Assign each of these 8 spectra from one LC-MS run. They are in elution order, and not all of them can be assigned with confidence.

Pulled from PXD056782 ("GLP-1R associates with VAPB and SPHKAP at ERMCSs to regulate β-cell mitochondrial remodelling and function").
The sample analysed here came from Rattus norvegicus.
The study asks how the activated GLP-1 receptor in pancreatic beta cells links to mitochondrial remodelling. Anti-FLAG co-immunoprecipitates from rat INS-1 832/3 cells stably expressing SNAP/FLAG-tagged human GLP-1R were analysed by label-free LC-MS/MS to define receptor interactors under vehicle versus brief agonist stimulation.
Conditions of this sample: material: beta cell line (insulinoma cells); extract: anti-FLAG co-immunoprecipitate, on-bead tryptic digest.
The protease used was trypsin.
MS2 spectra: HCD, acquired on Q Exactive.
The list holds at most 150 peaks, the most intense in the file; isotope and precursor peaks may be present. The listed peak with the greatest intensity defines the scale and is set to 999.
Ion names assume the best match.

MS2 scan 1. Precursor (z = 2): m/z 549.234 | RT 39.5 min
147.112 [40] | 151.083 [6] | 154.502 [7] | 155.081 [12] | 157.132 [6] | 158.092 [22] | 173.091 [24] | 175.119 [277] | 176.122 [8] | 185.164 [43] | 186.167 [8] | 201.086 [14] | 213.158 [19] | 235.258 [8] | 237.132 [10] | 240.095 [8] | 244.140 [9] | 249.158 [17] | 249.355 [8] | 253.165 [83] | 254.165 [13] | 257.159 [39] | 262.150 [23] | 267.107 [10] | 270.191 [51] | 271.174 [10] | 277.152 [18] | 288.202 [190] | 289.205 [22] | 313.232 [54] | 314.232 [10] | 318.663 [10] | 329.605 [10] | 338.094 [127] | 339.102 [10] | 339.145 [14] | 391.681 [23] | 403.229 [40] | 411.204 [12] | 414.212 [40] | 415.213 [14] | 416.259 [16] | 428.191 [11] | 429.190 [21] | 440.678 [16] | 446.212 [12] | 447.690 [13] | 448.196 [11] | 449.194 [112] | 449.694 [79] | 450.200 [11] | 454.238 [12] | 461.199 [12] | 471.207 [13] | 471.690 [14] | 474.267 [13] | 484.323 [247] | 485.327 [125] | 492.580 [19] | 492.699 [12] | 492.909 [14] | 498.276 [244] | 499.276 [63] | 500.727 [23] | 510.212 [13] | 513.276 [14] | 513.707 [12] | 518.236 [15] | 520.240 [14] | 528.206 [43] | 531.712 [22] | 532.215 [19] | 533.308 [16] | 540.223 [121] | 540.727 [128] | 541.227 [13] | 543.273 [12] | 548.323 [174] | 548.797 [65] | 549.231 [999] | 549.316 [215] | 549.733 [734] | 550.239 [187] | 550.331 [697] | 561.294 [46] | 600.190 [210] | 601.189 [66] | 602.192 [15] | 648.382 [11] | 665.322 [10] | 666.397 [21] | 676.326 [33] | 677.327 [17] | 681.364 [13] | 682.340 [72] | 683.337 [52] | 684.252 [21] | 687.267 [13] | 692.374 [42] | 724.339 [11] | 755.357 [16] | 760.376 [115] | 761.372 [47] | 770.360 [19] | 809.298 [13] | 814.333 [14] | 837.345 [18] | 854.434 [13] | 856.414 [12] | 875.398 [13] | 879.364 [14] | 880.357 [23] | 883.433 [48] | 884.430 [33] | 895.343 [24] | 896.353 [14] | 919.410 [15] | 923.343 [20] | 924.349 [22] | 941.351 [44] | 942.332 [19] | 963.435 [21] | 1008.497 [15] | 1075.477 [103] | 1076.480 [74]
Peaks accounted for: 175.119 is y1, 262.150 is y2, 498.276 is y4, 760.376 is y6, 875.398 is y7, 338.094 is b3, 600.190 is b5, 923.343 is b8, 158.092 is y1-NH3, 244.140 is y2-H2O, 540.223 is prec-H2O^2+, 549.231 is prec^2+, 176.122 is y1 isotope, 499.276 is y4 isotope, 540.727 is prec-H2O^2+ isotope, 541.227 is prec-H2O^2+ 2nd isotope, 549.733 is prec^2+ isotope, 550.239 is prec^2+ 2nd isotope, 601.189 is b5 isotope, 602.192 is b5 2nd isotope, 924.349 is b8 isotope
Best hit: AEDFDHVSR with a sodium ion in place of a proton (+21.982 Da); the site is not settled, 90%

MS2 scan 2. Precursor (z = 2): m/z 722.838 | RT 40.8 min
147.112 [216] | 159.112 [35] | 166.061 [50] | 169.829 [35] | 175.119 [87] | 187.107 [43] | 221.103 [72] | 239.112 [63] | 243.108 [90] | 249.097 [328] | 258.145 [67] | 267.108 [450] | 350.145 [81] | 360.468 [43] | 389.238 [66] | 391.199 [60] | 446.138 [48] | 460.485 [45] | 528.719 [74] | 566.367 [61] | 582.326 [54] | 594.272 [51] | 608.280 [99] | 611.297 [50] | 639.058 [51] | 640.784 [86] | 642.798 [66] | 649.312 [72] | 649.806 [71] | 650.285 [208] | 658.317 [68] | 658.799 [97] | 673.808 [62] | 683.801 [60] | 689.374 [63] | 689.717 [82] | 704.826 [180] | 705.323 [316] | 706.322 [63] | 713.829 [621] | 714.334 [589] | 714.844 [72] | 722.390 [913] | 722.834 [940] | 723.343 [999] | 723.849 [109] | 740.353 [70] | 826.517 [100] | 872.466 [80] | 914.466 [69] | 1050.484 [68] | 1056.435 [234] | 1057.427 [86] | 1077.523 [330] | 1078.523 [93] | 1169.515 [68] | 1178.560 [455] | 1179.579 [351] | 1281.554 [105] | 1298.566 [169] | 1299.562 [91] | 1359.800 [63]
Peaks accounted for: 147.112 is y1, 389.238 is y3, 611.297 is y5, 740.353 is y6, 1077.523 is y9, 1178.560 is y10, 658.317 is y11^2+, 267.108 is b2, 705.323 is b6, 1056.435 is b9, 528.719 is b9^2+, 1169.515 is b10, 1298.566 is b11, 258.145 is y2-H2O, 594.272 is y5-NH3, 649.312 is y11-H2O^2+, 249.097 is b2-H2O, 350.145 is b3-H2O, 640.784 is b11-H2O^2+, 239.112 is a2, 713.829 is prec-H2O^2+, 722.834 is prec^2+, 706.322 is b6 isotope, 714.334 is prec-H2O^2+ isotope, 1078.523 is y9 isotope, 1299.562 is b11 isotope
Best hit: EHTSHLEAELEK plus a sodium ion in place of a proton (+21.982 Da), site not determined, 90%

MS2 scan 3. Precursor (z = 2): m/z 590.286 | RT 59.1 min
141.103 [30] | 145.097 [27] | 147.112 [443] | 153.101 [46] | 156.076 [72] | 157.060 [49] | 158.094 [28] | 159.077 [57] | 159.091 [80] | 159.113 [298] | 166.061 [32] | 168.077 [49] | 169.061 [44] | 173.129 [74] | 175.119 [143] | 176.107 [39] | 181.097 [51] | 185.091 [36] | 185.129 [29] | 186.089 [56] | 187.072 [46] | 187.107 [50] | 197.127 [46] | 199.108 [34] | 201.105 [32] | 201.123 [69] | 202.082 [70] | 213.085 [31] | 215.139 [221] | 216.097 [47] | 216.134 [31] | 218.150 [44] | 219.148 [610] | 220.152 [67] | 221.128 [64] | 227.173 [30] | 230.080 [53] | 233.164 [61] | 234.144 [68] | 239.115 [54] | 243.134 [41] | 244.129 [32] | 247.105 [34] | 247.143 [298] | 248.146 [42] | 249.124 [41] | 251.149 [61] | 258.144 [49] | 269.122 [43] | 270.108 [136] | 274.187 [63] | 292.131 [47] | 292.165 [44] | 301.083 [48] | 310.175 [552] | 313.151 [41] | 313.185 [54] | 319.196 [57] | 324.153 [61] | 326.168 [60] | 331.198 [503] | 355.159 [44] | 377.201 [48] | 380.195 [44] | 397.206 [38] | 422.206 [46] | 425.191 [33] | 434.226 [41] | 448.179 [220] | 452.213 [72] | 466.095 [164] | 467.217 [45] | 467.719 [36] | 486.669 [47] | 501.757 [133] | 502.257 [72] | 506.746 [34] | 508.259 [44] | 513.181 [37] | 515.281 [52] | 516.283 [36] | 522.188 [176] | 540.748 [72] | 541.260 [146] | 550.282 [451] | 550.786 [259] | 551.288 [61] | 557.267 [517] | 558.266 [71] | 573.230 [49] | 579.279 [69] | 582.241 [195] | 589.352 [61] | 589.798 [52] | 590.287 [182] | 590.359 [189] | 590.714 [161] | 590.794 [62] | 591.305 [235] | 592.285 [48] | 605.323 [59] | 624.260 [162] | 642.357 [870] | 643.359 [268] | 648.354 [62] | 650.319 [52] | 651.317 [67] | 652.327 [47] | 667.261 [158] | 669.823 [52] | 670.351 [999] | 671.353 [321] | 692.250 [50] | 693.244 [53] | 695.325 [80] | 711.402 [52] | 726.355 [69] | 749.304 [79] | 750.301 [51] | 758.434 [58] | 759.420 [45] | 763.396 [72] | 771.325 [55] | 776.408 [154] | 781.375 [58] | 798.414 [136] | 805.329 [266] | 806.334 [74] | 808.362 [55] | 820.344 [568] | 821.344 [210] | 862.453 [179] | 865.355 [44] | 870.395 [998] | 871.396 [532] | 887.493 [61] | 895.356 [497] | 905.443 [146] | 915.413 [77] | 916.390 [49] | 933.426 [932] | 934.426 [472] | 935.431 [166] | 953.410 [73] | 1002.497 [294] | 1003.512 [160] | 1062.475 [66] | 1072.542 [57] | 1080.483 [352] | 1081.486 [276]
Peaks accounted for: 147.112 is y1, 310.175 is y2, 749.304 is y6, 820.344 is y7, 933.426 is y8, 467.217 is y8^2+, 1080.483 is y9, 540.748 is y9^2+, 247.143 is b2, 870.395 is b8, 292.165 is y2-H2O, 915.413 is y8-H2O, 916.390 is y8-NH3, 1062.475 is y9-H2O, 219.148 is a2, 590.287 is prec^2+, 220.152 is a2 isotope, 248.146 is b2 isotope, 467.719 is y8^2+ isotope, 590.794 is prec^2+ isotope, 750.301 is y6 isotope, 821.344 is y7 isotope, 871.396 is b8 isotope, 934.426 is y8 isotope, 935.431 is y8 2nd isotope, 1081.486 is y9 isotope
Best hit: VFLATNSDYK + a sodium ion in place of a proton (+21.982 Da) (site open), 90%

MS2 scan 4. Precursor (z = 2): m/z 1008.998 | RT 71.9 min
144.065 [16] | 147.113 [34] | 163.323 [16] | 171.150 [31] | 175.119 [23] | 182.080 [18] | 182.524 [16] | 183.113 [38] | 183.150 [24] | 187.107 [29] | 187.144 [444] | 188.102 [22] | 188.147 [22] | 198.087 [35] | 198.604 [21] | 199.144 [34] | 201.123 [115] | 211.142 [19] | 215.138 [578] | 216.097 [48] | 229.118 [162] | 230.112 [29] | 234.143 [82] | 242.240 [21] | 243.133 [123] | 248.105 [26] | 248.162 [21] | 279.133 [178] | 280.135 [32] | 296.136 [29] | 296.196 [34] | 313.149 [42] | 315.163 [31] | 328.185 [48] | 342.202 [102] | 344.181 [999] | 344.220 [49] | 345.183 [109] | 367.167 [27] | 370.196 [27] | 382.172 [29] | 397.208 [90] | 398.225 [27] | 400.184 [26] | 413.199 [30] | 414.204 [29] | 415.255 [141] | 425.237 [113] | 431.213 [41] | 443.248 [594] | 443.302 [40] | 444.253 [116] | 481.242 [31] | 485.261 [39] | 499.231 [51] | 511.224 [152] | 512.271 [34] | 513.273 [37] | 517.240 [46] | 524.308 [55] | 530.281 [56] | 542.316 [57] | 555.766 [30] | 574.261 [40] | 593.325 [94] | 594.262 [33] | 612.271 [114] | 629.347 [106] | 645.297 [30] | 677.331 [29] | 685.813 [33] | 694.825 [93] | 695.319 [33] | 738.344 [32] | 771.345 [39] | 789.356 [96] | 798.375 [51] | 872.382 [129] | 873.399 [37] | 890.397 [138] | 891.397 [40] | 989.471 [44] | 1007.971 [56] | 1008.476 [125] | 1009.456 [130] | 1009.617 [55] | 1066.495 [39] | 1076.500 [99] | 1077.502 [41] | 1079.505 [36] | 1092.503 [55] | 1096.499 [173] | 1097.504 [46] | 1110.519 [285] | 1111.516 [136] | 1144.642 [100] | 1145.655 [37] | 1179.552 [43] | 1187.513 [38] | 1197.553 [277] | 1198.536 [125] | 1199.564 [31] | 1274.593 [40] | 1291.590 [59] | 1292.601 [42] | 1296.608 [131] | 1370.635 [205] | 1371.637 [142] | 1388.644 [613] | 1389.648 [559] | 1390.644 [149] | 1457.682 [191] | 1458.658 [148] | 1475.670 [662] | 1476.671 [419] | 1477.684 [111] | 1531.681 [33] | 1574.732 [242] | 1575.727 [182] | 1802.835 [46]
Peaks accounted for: 182.080 is y1, 279.133 is y2, 517.240 is y4, 574.261 is y5, 645.297 is y6, 789.356 is y8, 890.397 is y9, 989.471 is y10, 1076.500 is y11, 1291.590 is y13, 1388.644 is y14, 694.825 is y14^2+, 1475.670 is y15, 738.344 is y15^2+, 1574.732 is y16, 1802.835 is y18, 215.138 is b2, 344.181 is b3, 443.248 is b4, 542.316 is b5, 629.347 is b6, 499.231 is y4-H2O, 771.345 is y8-H2O, 872.382 is y9-H2O, 594.262 is y12-NH3^2+, 1370.635 is y14-H2O, 685.813 is y14-H2O^2+, 1458.658 is y15-NH3, 425.237 is b4-H2O, 524.308 is b5-H2O, 187.144 is a2, 415.255 is a4, 171.150 is int(VV-CO), 183.113 is int(VT-H2O), 187.107 is int(VS), 188.102 is int(SQ-CO), 198.087 is int(SQ-H2O), 199.144 is int(VV), 201.123 is int(VT), 216.097 is int(SQ), 229.118 is int(EV), 243.133 is int(LE), 296.136 is int(GHT), 313.149 is int(PSQ), 315.163 is int(QSV), 328.185 is int(EVV), 342.202 is int(LEV), 400.184 is int(SPSQ), 188.147 is a2 isotope, 280.135 is y2 isotope, 345.183 is b3 isotope, 444.253 is b4 isotope, 891.397 is y9 isotope, 1077.502 is y11 isotope, 1292.601 is y13 isotope, 1371.637 is y14-H2O isotope, 1389.648 is y14 isotope, 1390.644 is y14 2nd isotope, 1476.671 is y15 isotope, 1477.684 is y15 2nd isotope, 1575.727 is y16 isotope
Best hit: TLEVVSPSQSVTGSAGHTPY, 99%
Bond coverage: 15 of 19

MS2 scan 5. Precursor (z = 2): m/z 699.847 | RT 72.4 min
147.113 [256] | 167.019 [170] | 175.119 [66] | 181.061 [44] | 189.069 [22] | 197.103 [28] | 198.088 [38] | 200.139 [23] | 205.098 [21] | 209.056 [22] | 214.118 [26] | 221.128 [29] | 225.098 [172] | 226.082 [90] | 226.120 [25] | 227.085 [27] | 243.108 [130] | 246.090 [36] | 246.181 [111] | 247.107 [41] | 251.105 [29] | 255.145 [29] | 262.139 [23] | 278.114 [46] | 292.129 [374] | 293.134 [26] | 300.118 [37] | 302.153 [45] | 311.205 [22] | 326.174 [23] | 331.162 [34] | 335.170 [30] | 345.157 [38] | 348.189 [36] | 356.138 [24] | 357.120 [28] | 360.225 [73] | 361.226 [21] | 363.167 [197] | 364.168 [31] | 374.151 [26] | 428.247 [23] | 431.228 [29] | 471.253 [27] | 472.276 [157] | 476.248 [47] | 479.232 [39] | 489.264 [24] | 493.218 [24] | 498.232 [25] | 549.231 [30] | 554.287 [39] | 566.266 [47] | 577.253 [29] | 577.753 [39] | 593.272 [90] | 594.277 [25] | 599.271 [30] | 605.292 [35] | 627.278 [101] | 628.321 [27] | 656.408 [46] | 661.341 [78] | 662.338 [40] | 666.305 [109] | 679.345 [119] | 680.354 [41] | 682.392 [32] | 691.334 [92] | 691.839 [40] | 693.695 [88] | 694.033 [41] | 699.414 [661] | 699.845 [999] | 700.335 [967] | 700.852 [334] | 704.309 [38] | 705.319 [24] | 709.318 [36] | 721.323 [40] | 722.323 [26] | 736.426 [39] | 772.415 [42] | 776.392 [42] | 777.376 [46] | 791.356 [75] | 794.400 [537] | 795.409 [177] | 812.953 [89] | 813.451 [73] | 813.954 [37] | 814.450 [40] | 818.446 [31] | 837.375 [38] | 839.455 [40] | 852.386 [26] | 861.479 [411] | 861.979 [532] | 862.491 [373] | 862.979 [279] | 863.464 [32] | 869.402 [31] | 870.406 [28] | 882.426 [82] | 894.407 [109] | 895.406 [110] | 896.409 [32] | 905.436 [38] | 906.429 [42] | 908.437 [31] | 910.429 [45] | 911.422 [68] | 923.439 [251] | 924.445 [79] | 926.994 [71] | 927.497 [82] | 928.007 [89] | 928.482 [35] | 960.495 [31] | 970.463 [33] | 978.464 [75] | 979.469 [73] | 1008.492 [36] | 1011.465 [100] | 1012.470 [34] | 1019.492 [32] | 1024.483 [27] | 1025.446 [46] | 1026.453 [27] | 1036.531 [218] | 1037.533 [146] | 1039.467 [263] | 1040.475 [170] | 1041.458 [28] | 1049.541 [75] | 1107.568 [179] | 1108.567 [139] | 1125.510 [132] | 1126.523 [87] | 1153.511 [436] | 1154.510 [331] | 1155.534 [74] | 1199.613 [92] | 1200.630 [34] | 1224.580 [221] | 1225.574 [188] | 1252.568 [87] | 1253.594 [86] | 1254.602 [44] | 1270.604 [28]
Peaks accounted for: 147.113 is y1, 246.181 is y2, 360.225 is y3, 489.264 is y4, 772.415 is y7, 923.439 is y8, 1036.531 is y9, 1107.568 is y10, 554.287 is y10^2+, 292.129 is b3, 363.167 is b4, 476.248 is b5, 627.278 is b6, 910.429 is b9, 1039.467 is b10, 1153.511 is b11, 1252.568 is b12, 471.253 is y4-H2O, 905.436 is y8-H2O, 906.429 is y8-NH3, 1019.492 is y9-NH3, 345.157 is b4-H2O, 335.170 is a4, 882.426 is a9, 1224.580 is a12, 691.334 is prec-NH3^2+, 699.845 is prec^2+, 293.134 is b3 isotope, 361.226 is y3 isotope, 364.168 is b4 isotope, 691.839 is prec-NH3^2+ isotope, 924.445 is y8 isotope, 1037.533 is y9 isotope, 1040.475 is b10 isotope, 1108.567 is y10 isotope, 1154.510 is b11 isotope, 1225.574 is a12 isotope
Best hit: SGFALEPSVENVK with a sodium ion in place of a proton (+21.982 Da); the site is not settled, 90%

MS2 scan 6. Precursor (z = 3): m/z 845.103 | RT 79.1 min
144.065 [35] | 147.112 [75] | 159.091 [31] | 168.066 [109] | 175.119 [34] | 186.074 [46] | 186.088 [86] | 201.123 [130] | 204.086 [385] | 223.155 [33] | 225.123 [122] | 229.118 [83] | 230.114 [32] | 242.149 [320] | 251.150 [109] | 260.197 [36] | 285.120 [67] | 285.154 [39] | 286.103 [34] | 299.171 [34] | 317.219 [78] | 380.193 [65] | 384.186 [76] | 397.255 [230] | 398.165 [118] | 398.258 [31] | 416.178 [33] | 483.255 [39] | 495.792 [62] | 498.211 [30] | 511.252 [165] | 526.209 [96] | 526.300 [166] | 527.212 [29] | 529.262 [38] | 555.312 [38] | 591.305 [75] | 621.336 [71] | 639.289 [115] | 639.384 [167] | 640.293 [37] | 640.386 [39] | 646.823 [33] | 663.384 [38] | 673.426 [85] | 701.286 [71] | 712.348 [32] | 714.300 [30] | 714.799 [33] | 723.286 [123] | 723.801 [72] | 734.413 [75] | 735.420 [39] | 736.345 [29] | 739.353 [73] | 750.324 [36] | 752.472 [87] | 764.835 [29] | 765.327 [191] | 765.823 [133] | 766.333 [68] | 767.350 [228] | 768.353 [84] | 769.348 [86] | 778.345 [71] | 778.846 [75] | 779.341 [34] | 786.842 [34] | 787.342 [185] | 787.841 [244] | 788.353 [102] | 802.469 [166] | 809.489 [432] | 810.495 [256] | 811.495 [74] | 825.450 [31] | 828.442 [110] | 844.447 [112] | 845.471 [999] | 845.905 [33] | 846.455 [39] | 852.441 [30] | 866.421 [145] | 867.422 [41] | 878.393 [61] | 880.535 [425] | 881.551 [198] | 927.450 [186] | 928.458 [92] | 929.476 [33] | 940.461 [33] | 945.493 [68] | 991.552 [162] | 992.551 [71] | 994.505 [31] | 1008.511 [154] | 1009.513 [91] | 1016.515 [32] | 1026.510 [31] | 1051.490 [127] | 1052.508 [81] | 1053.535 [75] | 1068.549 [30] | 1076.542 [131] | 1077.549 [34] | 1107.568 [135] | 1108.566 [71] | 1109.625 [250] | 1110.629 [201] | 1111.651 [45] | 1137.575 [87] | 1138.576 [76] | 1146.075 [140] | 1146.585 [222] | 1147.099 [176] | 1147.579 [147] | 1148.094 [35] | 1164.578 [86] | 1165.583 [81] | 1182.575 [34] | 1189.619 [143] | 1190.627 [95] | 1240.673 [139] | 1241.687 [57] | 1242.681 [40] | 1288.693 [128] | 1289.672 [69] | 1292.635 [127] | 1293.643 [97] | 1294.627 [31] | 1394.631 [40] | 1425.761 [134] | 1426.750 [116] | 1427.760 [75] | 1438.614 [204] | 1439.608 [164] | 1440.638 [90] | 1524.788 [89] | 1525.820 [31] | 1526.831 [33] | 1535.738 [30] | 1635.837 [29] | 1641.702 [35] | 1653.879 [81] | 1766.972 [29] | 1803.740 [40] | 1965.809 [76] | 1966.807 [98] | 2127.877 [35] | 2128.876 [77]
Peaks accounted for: 147.112 is y1, 260.197 is y2, 397.255 is y3, 526.300 is y4, 639.384 is y5, 752.472 is y6, 809.489 is y7, 880.535 is y8, 1109.625 is y10, 555.312 is y10^2+, 1240.673 is y11, 1425.761 is y13, 1146.075 is y21^2+, 242.149 is b2, 299.171 is b3, 767.350 is b7, 384.186 is b7^2+, 1008.511 is b9, 1107.568 is b10, 1164.578 is b11, 1292.635 is b12, 646.823 is b12^2+, 712.348 is b13^2+, 1068.549 is b20^2+, 991.552 is y9-NH3, 495.792 is y9-H2O^2+, 1635.837 is y15-NH3, 1137.575 is y21-NH3^2+, 225.123 is b2-NH3, 750.324 is b7-NH3, 1146.585 is b11-H2O, 739.353 is a7, 186.088 is int(QG), 223.155 is int(HI-CO), 230.114 is int(TQ), 251.150 is int(HI), 285.154 is int(QVG), 380.193 is int(LEH), 398.258 is y3 isotope, 640.386 is y5 isotope, 768.353 is b7 isotope, 810.495 is y7 isotope, 811.495 is y7 2nd isotope, 992.551 is y9-NH3 isotope, 1009.513 is b9 isotope, 1108.566 is b10 isotope, 1110.629 is y10 isotope, 1147.579 is b11-H2O isotope, 1165.583 is b11 isotope, 1241.687 is y11 isotope, 1242.681 is y11 2nd isotope, 1293.643 is b12 isotope
Best hit: LQGEMAHIQVGQMTQAGLLEHLK picked at isotope +1, 80%; LQGEMAHIQVGQ(deam)MTQAGLLEHLK, 5%
A deamidated peptide is hard to tell from a heavier isotope of the unmodified one.

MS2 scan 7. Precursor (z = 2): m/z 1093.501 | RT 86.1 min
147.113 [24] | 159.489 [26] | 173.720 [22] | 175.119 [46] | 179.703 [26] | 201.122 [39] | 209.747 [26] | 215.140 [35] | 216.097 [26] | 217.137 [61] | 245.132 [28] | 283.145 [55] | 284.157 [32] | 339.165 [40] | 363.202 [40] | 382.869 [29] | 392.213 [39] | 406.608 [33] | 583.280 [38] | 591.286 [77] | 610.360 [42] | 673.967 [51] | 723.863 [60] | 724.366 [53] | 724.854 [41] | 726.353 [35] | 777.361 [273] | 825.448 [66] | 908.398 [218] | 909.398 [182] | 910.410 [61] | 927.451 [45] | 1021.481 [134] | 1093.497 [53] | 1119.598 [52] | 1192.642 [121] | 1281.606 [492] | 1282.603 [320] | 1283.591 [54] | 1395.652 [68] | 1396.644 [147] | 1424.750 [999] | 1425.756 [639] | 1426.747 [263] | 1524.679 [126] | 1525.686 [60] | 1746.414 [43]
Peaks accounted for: 175.119 is y1, 363.202 is y3, 591.286 is y5, 777.361 is y6, 908.398 is y7, 1021.481 is y8, 1281.606 is y10, 1395.652 is y11, 1524.679 is y12, 245.132 is b2, 217.137 is a2, 216.097 is int(NT), 909.398 is y7 isotope, 1282.603 is y10 isotope, 1396.644 is y11 isotope, 1525.686 is y12 isotope
Best hit: MLNSNTENPYLMWNNSTR picked at isotope +1, 90%
Bond coverage: 10 of 17

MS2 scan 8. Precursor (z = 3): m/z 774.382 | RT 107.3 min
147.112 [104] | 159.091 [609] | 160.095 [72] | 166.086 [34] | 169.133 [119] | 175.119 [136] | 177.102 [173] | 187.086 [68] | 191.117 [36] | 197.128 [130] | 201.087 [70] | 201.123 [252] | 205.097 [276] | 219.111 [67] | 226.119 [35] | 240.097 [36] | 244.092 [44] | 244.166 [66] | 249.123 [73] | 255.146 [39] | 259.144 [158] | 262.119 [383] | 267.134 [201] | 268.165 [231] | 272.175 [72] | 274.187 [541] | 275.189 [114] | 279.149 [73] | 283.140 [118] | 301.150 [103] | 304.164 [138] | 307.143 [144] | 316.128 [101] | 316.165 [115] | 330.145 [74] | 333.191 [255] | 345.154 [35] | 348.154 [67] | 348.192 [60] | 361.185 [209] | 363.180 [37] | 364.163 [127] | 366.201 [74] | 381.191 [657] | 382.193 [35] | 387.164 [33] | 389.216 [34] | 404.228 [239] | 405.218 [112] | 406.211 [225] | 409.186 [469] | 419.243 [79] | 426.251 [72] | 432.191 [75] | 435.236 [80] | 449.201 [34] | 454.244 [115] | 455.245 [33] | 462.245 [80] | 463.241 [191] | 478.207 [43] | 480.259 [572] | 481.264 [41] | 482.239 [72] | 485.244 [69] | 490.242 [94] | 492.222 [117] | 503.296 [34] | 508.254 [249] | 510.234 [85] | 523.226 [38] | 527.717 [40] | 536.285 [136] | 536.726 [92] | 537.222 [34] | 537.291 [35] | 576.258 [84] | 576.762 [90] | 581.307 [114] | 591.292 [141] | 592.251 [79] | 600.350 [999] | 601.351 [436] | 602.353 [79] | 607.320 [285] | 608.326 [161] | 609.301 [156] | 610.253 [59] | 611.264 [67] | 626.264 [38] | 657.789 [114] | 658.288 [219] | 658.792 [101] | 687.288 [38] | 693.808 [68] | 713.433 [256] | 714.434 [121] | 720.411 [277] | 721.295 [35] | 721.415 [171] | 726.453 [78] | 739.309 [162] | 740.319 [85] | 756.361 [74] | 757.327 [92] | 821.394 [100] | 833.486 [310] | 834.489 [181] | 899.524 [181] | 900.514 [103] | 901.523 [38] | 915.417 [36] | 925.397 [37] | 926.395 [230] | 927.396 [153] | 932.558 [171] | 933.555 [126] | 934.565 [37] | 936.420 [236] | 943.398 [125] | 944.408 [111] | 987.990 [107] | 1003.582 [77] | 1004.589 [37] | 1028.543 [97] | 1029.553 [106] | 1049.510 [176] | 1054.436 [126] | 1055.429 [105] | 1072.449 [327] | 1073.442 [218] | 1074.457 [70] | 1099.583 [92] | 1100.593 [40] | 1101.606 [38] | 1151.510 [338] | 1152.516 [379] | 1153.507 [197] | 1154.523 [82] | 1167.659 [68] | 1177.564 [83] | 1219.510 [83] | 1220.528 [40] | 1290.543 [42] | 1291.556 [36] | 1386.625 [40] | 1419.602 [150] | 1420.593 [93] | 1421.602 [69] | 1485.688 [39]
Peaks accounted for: 147.112 is y1, 333.191 is y2, 404.228 is y3, 503.296 is y4, 600.350 is y5, 713.433 is y6, 899.524 is y7, 1028.543 is y8, 1099.583 is y9, 523.226 is b4, 262.119 is b4^2+, 610.253 is b5, 757.327 is b6, 943.398 is b7, 1072.449 is b8, 536.726 is b8^2+, 1219.510 is b9, 1290.543 is b10, 1419.602 is b11, 316.165 is y2-NH3, 240.097 is b2-H2O, 592.251 is b5-H2O, 739.309 is b6-H2O, 925.397 is b7-H2O, 926.395 is b7-NH3, 1054.436 is b8-H2O, 527.717 is b8-H2O^2+, 268.165 is int(PVA), 330.145 is int(EFA-H2O), 348.154 is int(EFA), 387.164 is int(AEW), 454.244 is int(PVAW), 159.091 is Imm-W, 160.095 is Imm-W isotope, 455.245 is int(PVAW) isotope, 601.351 is y5 isotope, 602.353 is y5 2nd isotope, 714.434 is y6 isotope, 740.319 is b6-H2O isotope, 927.396 is b7-NH3 isotope, 944.408 is b7 isotope, 1029.553 is y8 isotope, 1100.593 is y9 isotope, 1101.606 is y9 2nd isotope, 1291.556 is b10 isotope, 1420.593 is b11 isotope, 1421.602 is b11 2nd isotope
Best hit: EQQHSFWEFAEWIPVAWK picked at isotope +3, 90%
Bond coverage: 14 of 17